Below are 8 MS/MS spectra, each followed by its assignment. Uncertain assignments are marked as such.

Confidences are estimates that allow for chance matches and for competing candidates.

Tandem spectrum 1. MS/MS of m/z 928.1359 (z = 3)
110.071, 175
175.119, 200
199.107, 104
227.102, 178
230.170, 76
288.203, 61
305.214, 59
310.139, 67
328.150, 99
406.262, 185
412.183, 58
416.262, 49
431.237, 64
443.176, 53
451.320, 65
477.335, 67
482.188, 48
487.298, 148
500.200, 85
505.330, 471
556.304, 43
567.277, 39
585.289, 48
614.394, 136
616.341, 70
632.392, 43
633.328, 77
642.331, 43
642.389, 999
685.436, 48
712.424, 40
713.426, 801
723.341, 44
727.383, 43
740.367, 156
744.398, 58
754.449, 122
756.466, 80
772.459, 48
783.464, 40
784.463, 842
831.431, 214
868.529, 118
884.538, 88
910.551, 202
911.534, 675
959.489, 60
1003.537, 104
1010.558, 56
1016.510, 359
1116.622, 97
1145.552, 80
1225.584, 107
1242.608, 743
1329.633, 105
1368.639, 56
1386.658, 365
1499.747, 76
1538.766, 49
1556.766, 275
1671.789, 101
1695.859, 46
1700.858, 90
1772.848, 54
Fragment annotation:
642.389	b3
784.463	b5
713.426	b4
1242.608	y11
505.330	b2
1386.658	y13
1016.510	y9
1556.766	y15
831.431	y7
175.119	y1
406.262	b1
227.102	internal PE
110.071	H immonium
487.298	y4
614.394	a3
1225.584	y11-NH3
1329.633	y12
199.107	internal PE-CO
1671.789	y16
328.150	internal PET
500.200	internal PETN[Deamidated]G
756.466	a5
1145.552	y10
633.328	b10-H2O(2+)
1499.747	y14
616.341	y5
477.335	a2
310.139	internal PET-H2O
288.203	y2
959.489	y8
305.214	intact tag
744.398	y6
412.183	internal PEGQ
1010.558	b7
1368.639	y13-H2O
1772.848	y17
443.176	internal PETN[Deamidated]
416.262	y3
1538.766	y15-H2O
685.436	a4
727.383	b12(2+)
556.304	b8(2+)
642.331	b10(2+)
Call: [TMTpro]-TVHAAPETN[Deamidated]GIGSPEGQSQEAQLR (almost certain, 99%)
Theoretical neutral mass: 2781.3854 Da | Mass error: +0.2 ppm | Explained intensity: 78% | Neutral mass: 2781.386 Da

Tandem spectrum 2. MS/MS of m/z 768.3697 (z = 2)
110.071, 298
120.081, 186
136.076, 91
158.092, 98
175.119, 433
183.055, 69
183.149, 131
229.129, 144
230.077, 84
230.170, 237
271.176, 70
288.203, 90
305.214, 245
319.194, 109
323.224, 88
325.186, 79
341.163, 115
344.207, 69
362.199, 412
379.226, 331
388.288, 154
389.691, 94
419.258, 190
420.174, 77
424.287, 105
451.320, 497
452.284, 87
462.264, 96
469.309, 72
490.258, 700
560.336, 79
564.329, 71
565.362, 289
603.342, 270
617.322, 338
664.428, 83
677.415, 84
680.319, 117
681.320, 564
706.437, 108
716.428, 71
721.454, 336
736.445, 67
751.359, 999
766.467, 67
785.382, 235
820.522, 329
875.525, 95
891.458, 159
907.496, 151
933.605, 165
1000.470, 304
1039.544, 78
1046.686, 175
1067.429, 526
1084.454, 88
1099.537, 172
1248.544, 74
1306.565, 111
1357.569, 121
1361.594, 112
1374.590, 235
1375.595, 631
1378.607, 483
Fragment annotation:
751.359	y7
1067.429	y9-NH3
175.119	y1
1000.470	b6
305.214	intact tag
785.382	b3
120.081	F immonium
1099.537	b7
680.319	y6
424.287	a1
158.092	y1-NH3
288.203	y2
1084.454	y9
452.284	b1
420.174	y3-NH3
1248.544	b8
271.176	y2-NH3
Call: [+304.2071]-FW[+31.9898]DASGVC[+45.9877]LR (about even, 40%)
Neutral mass: 1534.725 Da

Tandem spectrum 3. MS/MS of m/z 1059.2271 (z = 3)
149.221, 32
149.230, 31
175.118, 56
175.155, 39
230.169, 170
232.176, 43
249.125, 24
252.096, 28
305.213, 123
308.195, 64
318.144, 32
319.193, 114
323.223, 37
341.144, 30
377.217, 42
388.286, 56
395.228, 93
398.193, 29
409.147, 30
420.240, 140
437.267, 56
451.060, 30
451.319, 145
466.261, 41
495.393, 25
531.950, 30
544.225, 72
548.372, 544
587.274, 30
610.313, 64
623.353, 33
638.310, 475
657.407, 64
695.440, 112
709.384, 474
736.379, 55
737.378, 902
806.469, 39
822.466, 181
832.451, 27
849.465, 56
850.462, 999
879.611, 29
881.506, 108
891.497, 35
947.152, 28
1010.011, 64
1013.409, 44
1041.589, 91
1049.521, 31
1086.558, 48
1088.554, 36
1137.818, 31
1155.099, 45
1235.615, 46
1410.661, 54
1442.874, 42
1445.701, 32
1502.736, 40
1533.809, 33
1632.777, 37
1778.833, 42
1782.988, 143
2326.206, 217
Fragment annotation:
850.462	b4
737.378	b3
548.372	y2
638.310	b2
709.384	a3
2326.206	y15
822.466	a4
451.319	y1
1782.988	y10
420.240	b1
305.213	intact tag
695.440	y3
881.506	y5
395.228	internal PPIS
544.225	internal PPISC[+45.9877]
657.407	y6(2+)
308.195	internal IPP
1010.011	y12(2+)
610.313	a2
1155.099	y15-NH3(2+)
806.469	y4-H2O
318.144	internal W[+31.9898]V
341.144	internal PEN
832.451	b4-H2O
Call: [+304.2071]-DW[+31.9898]VIPPISC[+45.9877]PENEK[+304.2071]GEFPK[+304.2071] (about even, 40%)
Neutral mass: 3174.659 Da

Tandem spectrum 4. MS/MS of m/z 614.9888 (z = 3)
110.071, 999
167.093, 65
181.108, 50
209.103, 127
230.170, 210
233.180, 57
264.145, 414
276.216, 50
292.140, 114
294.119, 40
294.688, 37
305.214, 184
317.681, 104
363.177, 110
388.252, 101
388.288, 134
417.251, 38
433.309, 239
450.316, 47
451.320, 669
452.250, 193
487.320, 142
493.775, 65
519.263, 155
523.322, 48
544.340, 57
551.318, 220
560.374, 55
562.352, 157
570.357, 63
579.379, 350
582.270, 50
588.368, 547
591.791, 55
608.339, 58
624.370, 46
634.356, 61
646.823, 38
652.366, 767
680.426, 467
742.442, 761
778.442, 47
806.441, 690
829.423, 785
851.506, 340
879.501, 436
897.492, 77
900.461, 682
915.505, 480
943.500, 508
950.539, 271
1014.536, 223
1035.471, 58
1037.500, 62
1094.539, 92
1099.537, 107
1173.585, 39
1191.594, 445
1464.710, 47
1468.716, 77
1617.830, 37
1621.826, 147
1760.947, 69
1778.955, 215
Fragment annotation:
110.071	H immonium
829.423	y4
652.366	b3
742.442	b5-CH4SO
806.441	b5
900.461	y5
451.320	y1
588.368	b3-CH4SO
943.500	b6
915.505	a6
680.426	y3
1191.594	y8
879.501	b6-CH4SO
579.379	y2
950.539	b7-CH4SO
433.309	y1-H2O
1014.536	b7
551.318	b2
452.250	b1
305.214	intact tag
562.352	y2-NH3
519.263	y6(2+)
487.320	b2-CH4SO
209.103	internal HA
292.140	internal PGH
363.177	internal PGHA
1099.537	b8-CH4SO
1094.539	y7
634.356	b3-H2O
181.108	internal HA-CO
582.270	b8(2+)
523.322	a2
778.442	a5
624.370	a3
1173.585	y8-H2O
646.823	y9(2+)
Call: [+304.2071]-M[+15.9949]VTPGHAC[+45.9877]TQK[+304.2071] (highly likely, 90%)
Neutral mass: 1841.945 Da

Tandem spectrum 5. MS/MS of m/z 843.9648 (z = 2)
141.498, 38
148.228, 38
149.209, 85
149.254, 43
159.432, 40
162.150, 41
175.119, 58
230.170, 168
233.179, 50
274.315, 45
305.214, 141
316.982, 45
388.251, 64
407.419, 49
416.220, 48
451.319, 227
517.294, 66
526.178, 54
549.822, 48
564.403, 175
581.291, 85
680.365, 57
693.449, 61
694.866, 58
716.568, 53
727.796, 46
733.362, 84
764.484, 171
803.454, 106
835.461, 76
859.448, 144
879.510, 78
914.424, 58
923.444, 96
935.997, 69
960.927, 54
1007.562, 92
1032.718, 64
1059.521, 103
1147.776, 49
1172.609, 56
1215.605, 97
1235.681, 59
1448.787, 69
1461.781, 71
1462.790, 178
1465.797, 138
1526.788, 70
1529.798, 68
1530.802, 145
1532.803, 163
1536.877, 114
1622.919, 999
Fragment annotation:
451.319	y1
564.403	y2
764.484	y4
859.448	b5-CH4SO
305.214	intact tag
1059.521	b7-CH4SO
923.444	b5
1007.562	y6
581.291	b2
879.510	y5
517.294	b2-CH4SO
693.449	y3
1235.681	y8
680.365	b3
1172.609	b8-CH4SO
Call: [TMTpro]-M[Oxidation]EVQDAELK[TMTpro] (almost certain, 99%)
Theoretical neutral mass: 1685.9155 Da | Mass error: -0.3 ppm | Explained intensity: 30% | Neutral mass: 1685.915 Da

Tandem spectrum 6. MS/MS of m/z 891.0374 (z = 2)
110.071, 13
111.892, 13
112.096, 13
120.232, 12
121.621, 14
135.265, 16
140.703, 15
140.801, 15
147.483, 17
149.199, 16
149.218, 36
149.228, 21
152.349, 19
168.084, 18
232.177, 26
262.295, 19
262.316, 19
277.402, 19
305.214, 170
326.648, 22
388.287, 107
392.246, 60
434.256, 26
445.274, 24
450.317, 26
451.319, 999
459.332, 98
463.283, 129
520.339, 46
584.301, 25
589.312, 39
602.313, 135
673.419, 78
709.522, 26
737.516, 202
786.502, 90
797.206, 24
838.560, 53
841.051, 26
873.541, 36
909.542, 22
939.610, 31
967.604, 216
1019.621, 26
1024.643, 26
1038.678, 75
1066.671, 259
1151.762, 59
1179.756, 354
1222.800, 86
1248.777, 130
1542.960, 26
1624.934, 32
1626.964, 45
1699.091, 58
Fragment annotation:
451.319	y1
1179.756	b5
1066.671	b4
967.604	b3
737.516	b1
305.214	intact tag
1038.678	a4
1151.762	a5
838.560	b2
939.610	a3
709.522	a1
Call: [+304.2071]-K[+304.2071]TEVLC[+45.9877]K[+304.2071] isolated at M+2 (about even, 50%)
Neutral mass: 1780.060 Da (M+2 peak)

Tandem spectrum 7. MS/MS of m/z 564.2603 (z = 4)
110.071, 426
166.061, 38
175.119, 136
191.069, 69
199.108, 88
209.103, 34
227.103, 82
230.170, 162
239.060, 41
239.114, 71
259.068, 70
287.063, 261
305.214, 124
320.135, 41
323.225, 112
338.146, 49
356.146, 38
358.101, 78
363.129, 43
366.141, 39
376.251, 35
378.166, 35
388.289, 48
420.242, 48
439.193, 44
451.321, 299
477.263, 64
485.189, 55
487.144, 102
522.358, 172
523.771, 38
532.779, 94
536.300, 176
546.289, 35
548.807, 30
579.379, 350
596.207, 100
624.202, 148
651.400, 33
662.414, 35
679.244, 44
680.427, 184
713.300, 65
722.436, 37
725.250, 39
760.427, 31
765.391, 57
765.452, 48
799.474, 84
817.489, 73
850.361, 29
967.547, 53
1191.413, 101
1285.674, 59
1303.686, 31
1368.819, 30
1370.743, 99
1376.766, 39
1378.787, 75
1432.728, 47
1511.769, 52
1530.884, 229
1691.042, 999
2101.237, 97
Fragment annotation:
110.071	H immonium
579.379	y3
451.321	y1
287.063	b2
680.427	y4
522.358	y2
624.202	b5
305.214	intact tag
487.144	b4
1191.413	b10-H2O
596.207	a5
199.108	internal TP
799.474	y5-H2O
227.103	internal PE
358.101	b3
817.489	y5
239.114	internal HT
259.068	a2
713.300	internal PEEEID
1285.674	y9-H2O
765.391	y11(2+)
485.189	internal PEEE
1511.769	y11-H2O
338.146	internal HAE
1432.728	y10
439.193	internal AEHT
363.129	b6(2+)
320.135	internal HAE-H2O
725.250	b6
356.146	internal PEE
662.414	y4-H2O
209.103	internal HA
1303.686	y9
Call: C[+45.9877]HAEHTPEEEIDHTGAK[+304.2071] (highly likely, 90%)
Neutral mass: 2253.012 Da

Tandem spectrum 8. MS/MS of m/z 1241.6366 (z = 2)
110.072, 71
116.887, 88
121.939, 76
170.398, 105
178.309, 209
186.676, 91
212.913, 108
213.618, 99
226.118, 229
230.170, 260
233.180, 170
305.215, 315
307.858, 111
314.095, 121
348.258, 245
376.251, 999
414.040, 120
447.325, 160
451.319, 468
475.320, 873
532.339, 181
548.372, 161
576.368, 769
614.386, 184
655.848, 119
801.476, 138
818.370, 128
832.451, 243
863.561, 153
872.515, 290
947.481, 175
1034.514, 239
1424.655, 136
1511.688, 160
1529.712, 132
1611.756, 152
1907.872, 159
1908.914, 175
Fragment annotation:
376.251	b1
475.320	b2
576.368	b3
451.319	y1
305.215	intact tag
872.515	b6
348.258	a1
832.451	y3
1034.514	y5
226.118	internal PQ
614.386	y2
947.481	y4
548.372	a3
447.325	a2
1511.688	y9
801.476	b5
1424.655	y8
Call: [+304.2071]-AVTPQAVSC[+45.9877]QLSDW[+31.9898]YK[+304.2071] (about even, 40%)
Neutral mass: 2481.259 Da

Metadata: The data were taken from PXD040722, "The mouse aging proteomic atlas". Species of origin: Mus musculus. Enzyme used for proteolysis: trypsin. Acquisition was done on Orbitrap Fusion Lumos.